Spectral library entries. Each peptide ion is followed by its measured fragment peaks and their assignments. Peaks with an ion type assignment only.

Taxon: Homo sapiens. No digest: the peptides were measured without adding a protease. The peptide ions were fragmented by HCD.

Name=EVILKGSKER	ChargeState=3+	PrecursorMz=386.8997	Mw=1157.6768
175.119 379 [y(1)]
201.124 340 [a(2)]
344.194 198 [y(6)-NH3²⁺]
352.705 537 [y(6)²⁺]
409.249 528 [y(7)²⁺]
432.263 115 [y(3)]
465.789 293 [y(8)²⁺]
576.310 999 [y(5)]
704.412 482 [y(6)]
817.494 147 [y(7)]
Certainty: 0.99

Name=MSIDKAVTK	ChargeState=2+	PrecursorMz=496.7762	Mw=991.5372
129.102 299 [y(1)-H2O]
130.086 144 [y(1)-NH3]
147.113 248 [y(1)]
191.085 459 [a(2)]
201.124 120 [y(4)-NH3²⁺]
219.079 290 [b(2)]
248.161 233 [y(2)]
347.230 93 [y(3)]
387.741 174 [y(7)²⁺]
414.237 84 [int DKAV]
418.267 220 [y(4)]
431.256 489 [y(8)²⁺]
487.768 92 [precursor-H2O²⁺]
488.267 161 [precursor-NH3²⁺]
546.364 196 [y(5)]
661.388 704 [y(6)]
745.389 109 [b(7)]
774.471 535 [y(7)]
843.488 102 [y(8)-H2O]
861.506 999 [y(8)]
Certainty: 0.99

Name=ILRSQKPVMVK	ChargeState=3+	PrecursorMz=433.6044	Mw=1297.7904
129.102 999 [y(1)-H2O]
130.087 297 [y(1)-NH3]
147.112 353 [y(1)]
199.182 226 [a(2)]
246.183 188 [y(2)]
287.177 280 [y(5)²⁺]
377.225 200 [y(3)]
573.343 616 [y(5)]
593.358 338 [y(10)²⁺]
598.371 262 [b(5)]
726.464 316 [b(6)]
Certainty: 0.99

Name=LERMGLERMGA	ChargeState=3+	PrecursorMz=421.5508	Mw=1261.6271
215.140 88 [a(2)]
286.150 53 [int ER]
399.236 70 [b(3)]
434.221 81 [y(4)]
493.263 61 [b(8)²⁺]
510.758 300 [y(9)²⁺]
559.302 69 [a(5)]
563.261 291 [y(5)]
566.273 193 [y(10)-H2O²⁺]
575.279 999 [y(10)²⁺]
587.295 184 [b(5)]
676.343 63 [y(6)]
733.367 162 [y(7)]
864.405 98 [y(8)]
Certainty: 0.99